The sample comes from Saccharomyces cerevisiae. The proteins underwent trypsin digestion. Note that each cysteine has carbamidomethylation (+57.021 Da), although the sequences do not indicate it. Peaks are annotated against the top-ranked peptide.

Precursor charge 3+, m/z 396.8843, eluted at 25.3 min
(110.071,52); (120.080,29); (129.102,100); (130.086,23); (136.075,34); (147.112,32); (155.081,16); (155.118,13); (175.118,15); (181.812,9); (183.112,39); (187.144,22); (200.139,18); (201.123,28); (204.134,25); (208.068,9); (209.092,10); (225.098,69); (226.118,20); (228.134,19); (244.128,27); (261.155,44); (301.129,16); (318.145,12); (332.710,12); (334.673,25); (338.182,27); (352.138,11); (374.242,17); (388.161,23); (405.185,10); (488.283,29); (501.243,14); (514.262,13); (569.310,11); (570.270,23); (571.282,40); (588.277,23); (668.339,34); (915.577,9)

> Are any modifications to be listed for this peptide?
Negative.

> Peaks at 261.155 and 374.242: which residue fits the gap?
They sit 113.087 apart, and that matches leucine or isoleucine (L/I) (residue mass 113.084).

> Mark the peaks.
- 110.071: imm(H)
- 129.102: y1-H2O
- 130.086: y1-NH3
- 136.075: imm(Y)
- 147.112: y1
- 183.112: b2-H2O
- 200.139: int IN-CO
- 201.123: b2
- 225.098: int SH
- 228.134: int IN
- 244.128: y2-NH3
- 261.155: y2
- 301.129: int HY
- 338.182: b3
- 374.242: y3
- 388.161: int SHY
- 488.283: y4
- 501.243: b4
- 570.270: b5-H2O
- 588.277: b5

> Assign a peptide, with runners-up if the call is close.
{"LSHYSINLNK": "99%"}